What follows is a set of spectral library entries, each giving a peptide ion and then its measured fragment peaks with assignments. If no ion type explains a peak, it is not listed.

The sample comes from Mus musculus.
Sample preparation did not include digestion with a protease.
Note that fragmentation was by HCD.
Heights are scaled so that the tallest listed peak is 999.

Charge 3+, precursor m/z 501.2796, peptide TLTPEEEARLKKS
x:102.056 | rel:34 | label:imm(E)
x:171.113 | rel:72 | label:int(TP-CO)
x:181.097 | rel:46 | label:int(TP-H2O)
x:187.144 | rel:999 | label:a2
x:197.129 | rel:27 | label:b2-H2O
x:199.108 | rel:137 | label:int(TP)
x:209.092 | rel:35 | label:int(PE-H2O)
x:215.139 | rel:412 | label:b2
x:227.103 | rel:96 | label:int(PE)
x:234.145 | rel:125 | label:y2
x:316.187 | rel:78 | label:b3
x:351.735 | rel:32 | label:y6++
x:396.220 | rel:96 | label:y10+++
x:495.276 | rel:51 | label:precursor-H2O+++
x:545.299 | rel:58 | label:y9++
x:584.821 | rel:26 | label:y10-H2O++
x:593.826 | rel:364 | label:y10++
x:635.345 | rel:40 | label:y11-H2O++
x:644.350 | rel:262 | label:y11++
x:831.506 | rel:26 | label:y7
x:960.549 | rel:50 | label:y8
x:1089.592 | rel:33 | label:y9
ID confidence: high

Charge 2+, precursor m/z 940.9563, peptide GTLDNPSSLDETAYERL
x:102.056 | rel:113 | label:imm(E)
x:136.076 | rel:121 | label:imm(Y)
x:159.077 | rel:136 | label:b2
x:185.092 | rel:76 | label:int(PS)
x:201.124 | rel:137 | label:int(SL)
x:229.119 | rel:157 | label:int(LD)
x:254.150 | rel:225 | label:b3-H2O
x:288.203 | rel:125 | label:y2
x:343.162 | rel:126 | label:int(LDN)
x:369.177 | rel:161 | label:b4-H2O
x:387.188 | rel:129 | label:b4
x:417.246 | rel:111 | label:y3
x:483.221 | rel:79 | label:b5-H2O
x:484.205 | rel:102 | label:b5-NH3
x:501.231 | rel:103 | label:b5
x:580.310 | rel:191 | label:y4
x:651.347 | rel:135 | label:y5
x:690.837 | rel:327 | label:y12++
x:752.394 | rel:170 | label:y6
x:881.437 | rel:170 | label:y7
x:996.464 | rel:379 | label:y8
x:1109.547 | rel:188 | label:y9
x:1196.581 | rel:220 | label:y10
x:1283.615 | rel:186 | label:y11
x:1380.667 | rel:999 | label:y12
x:1494.709 | rel:115 | label:y13
x:1609.736 | rel:98 | label:y14
ID confidence: high

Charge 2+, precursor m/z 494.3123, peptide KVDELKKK
x:129.103 | rel:999 | label:y1-H2O
x:130.087 | rel:98 | label:y1-NH3
x:147.113 | rel:183 | label:y1
x:200.176 | rel:14 | label:a2
x:210.160 | rel:18 | label:b2-H2O
x:211.144 | rel:29 | label:b2-NH3
x:215.103 | rel:14 | label:int(VD)
x:228.171 | rel:42 | label:b2
x:242.187 | rel:42 | label:int(LK)
x:245.077 | rel:32 | label:int(DE)
x:257.197 | rel:73 | label:y2-H2O
x:275.208 | rel:81 | label:y2
x:326.171 | rel:15 | label:b3-NH3
x:343.198 | rel:38 | label:b3
x:344.146 | rel:38 | label:int(VDE)
x:358.161 | rel:33 | label:int(DEL)
x:370.282 | rel:13 | label:int(LKK)
x:403.303 | rel:31 | label:y3
x:412.747 | rel:19 | label:b7-NH3++
x:421.261 | rel:65 | label:b7++
x:430.266 | rel:35 | label:y7++
x:455.214 | rel:17 | label:b4-NH3
x:457.230 | rel:28 | label:int(VDEL)
x:472.241 | rel:16 | label:b4
x:485.309 | rel:212 | label:precursor-H2O++
x:485.801 | rel:143 | label:precursor-NH3++
x:516.387 | rel:32 | label:y4
x:557.330 | rel:24 | label:a5
x:585.325 | rel:55 | label:b5
x:645.430 | rel:49 | label:y5
x:713.420 | rel:95 | label:b6
x:742.447 | rel:23 | label:y6-H2O
x:760.457 | rel:215 | label:y6
x:841.515 | rel:90 | label:b7
x:859.526 | rel:197 | label:y7
ID confidence: high